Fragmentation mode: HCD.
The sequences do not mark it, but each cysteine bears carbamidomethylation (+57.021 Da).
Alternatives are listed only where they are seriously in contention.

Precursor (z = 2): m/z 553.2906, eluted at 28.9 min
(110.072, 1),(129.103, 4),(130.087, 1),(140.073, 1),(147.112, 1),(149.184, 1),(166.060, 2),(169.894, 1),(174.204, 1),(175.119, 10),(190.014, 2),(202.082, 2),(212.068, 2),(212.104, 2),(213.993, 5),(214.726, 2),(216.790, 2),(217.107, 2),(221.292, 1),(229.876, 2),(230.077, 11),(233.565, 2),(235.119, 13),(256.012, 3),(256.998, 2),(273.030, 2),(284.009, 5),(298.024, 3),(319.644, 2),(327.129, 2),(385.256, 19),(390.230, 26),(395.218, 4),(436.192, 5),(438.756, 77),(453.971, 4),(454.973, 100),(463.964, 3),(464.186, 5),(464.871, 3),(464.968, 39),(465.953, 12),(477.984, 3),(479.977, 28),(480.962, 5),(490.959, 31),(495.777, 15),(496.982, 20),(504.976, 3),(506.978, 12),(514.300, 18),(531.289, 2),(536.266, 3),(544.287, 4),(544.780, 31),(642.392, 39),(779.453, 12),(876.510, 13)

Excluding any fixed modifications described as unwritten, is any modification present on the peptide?
No, none to report.

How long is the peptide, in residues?
Number of residues: 9.

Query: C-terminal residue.
R (arginine).

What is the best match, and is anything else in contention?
{"DNPHKEPIR": 0.99}

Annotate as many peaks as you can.
175.119 y1
385.256 y3
514.300 y4
642.392 y5
779.453 y6
390.230 y6^2+
876.510 y7
438.756 y7^2+
495.777 y8^2+
230.077 b2
327.129 b3
464.186 b4
212.068 b2-H2O
202.082 a2
436.192 a4
544.287 parent-H2O^2+
544.780 parent-NH3^2+
212.104 internal NP
235.119 internal PH
110.072 imm. H

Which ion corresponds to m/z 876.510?
The ion y7 accounts for m/z 876.510: the last 7 residues (PHKEPIR), charge 1+.